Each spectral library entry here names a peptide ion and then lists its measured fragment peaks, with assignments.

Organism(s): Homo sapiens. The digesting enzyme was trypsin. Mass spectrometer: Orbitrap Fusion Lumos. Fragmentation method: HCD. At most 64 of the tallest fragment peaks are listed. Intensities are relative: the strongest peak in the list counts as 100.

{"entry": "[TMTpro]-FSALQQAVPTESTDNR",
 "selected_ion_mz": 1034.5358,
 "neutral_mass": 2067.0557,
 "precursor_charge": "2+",
 "peak_list": [[114.947, 8], [175.119, 7, "y1+"], [178.243, 4], [230.170, 12], [272.135, 8, "y2-NH3+"], [289.161, 53, "y2+"], [305.214, 11, "cleaved tag"], [362.235, 4], [424.287, 12, "a1+"], [451.319, 14], [452.282, 31, "b1+"], [505.235, 4, "y4+"], [539.314, 17, "b2+"], [582.356, 7, "a3+"], [592.267, 16, "y5+"], [592.338, 4, "b3-H2O+"], [610.350, 30, "b3+"], [661.455, 25], [695.439, 5, "a4+"], [721.309, 6, "y6+"], [723.434, 25, "b4+"], [740.461, 3], [822.355, 3, "y7+"], [851.491, 27, "b5+"], [868.519, 4], [901.398, 5, "y8-H2O+"], [902.382, 8, "y8-NH3+"], [902.595, 3], [919.408, 100, "y8+"], [923.555, 3], [937.433, 4], [951.554, 4, "a6+"], [979.549, 24, "b6+"], [1012.516, 5], [1018.475, 21, "y9+"], [1025.525, 17, "p-H2O++"], [1050.585, 46, "b7+"], [1089.512, 22, "y10+"], [1121.660, 5, "a8+"], [1132.623, 3, "b8-NH3+"], [1149.653, 52, "b8+"], [1165.538, 5], [1166.545, 6], [1199.560, 3, "y11-H2O+"], [1200.544, 5, "y11-NH3+"], [1217.569, 15, "y11+"], [1293.601, 6], [1294.604, 6], [1328.600, 7, "y12-NH3+"], [1345.627, 15, "y12+"], [1406.686, 6], [1407.686, 10], [1458.710, 13, "y13+"], [1529.745, 6, "y14+"], [1616.778, 14, "y15+"], [1763.849, 4], [1779.894, 3, "b14+"], [1838.889, 4], [1893.916, 3], [1894.911, 5], [1895.912, 6], [1906.920, 9], [1910.928, 16], [1912.933, 24]]}
ID confidence: very strong